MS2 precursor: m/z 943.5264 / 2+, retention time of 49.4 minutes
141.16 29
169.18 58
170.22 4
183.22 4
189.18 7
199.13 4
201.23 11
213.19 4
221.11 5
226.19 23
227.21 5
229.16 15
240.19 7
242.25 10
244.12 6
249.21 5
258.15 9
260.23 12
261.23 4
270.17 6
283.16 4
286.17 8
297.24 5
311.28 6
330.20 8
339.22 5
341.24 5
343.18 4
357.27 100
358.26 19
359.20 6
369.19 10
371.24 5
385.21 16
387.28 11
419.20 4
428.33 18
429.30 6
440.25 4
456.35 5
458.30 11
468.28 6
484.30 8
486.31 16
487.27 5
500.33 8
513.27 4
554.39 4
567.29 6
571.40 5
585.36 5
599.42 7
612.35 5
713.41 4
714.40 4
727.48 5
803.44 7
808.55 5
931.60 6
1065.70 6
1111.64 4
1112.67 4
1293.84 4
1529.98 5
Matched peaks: 189.18: y2 +GL | 260.23: y3 +A | 357.27: y4 +P | 428.33: y5 +A | 229.16: b2 +VE | 330.20: b3 +T | 387.28: b4 +G | 486.31: b5 +V | 599.42: b6 +L | 727.48: b7 +K | 1111.64: b11 | 1529.98: b15 | 242.25: y3-H2O | 339.22: y4-H2O | 369.19: b4-H2O | 468.28: b5-H2O | 1293.84: b13-H2O | 201.23: a2 | 458.30: a5 | 571.40: a6 | 358.26: y4 M+1 | 429.30: y5 M+1 | 487.27: b5 M+1
ID: VETGVLKPGMVVTFAPAGL
Match confidence: 99%
Modified residues: none
Elemental formula: C87H144N20O24S
Calculated mass: 1885.0383 Da
Precursor mass error: -0.0 ppm
Intensity explained: 49%
Bonds covered: 11 of 18
Observed mass: 1885.038 Da
Cleavage: one end was not made by the enzyme
Order taken from the database: V1-E2, P8-V11, V12-F14, G18-L19

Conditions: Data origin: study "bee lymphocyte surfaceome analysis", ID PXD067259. The biological material was derived from Apis mellifera. The protease here was trypsin. Fragmentation by HCD; spectra measured on Orbitrap Exploris 240. MS2 resolution: low (0.5 m/z tolerance).